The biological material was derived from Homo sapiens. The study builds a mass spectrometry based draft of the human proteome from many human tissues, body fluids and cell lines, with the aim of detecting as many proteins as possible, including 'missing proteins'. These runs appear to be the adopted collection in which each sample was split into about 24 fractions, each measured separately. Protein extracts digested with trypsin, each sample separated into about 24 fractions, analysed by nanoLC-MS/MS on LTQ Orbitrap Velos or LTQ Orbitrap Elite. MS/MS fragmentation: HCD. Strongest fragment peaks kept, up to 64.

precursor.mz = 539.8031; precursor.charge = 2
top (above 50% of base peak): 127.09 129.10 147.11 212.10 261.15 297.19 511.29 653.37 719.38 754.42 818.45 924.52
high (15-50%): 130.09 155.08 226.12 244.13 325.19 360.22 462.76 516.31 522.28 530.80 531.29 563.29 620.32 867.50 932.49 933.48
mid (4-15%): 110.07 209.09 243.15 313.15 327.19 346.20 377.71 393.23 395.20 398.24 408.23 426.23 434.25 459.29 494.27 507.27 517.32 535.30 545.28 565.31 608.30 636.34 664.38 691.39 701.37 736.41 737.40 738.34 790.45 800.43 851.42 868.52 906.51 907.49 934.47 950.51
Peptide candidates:
* GPGLTHGVVNK (prob. 0.99)
Chemical formula: C47H79N15O14; Mass error: -1.3 ppm; Intensity explained: 84%; Bond coverage: 10 of 10; From protein: Filamin-A (FLNA, P21333); Location: 1872-1882; Taxon: Homo sapiens
Peak assignments: 147.11: y1, 261.15: y2, 360.22: y3, 459.29: y4, 516.31: y5, 653.37: y6, 327.19: y6²⁺, 754.42: y7, 377.71: y7²⁺, 867.50: y8, 434.25: y8²⁺, 924.52: y9, 462.76: y9²⁺, 511.29: y10²⁺, 155.08: b2, 212.10: b3, 325.19: b4, 426.23: b5, 563.29: b6, 620.32: b7, 719.38: b8, 818.45: b9, 932.49: b10, 129.10: y1-H2O, 130.09: y1-NH3, 243.15: y2-H2O, 244.13: y2-NH3, 736.41: y7-H2O, 906.51: y9-H2O, 907.49: y9-NH3, 408.23: b5-H2O, 545.28: b6-H2O, 701.37: b8-H2O, 800.43: b9-H2O, 127.09: a2, 297.19: a4, 398.24: a5, 535.30: a6, 691.39: a8, 790.45: a9, 530.80: parent-H2O²⁺, 393.23: internal-HGVV, 395.20: internal-THGV, 110.07: immonium H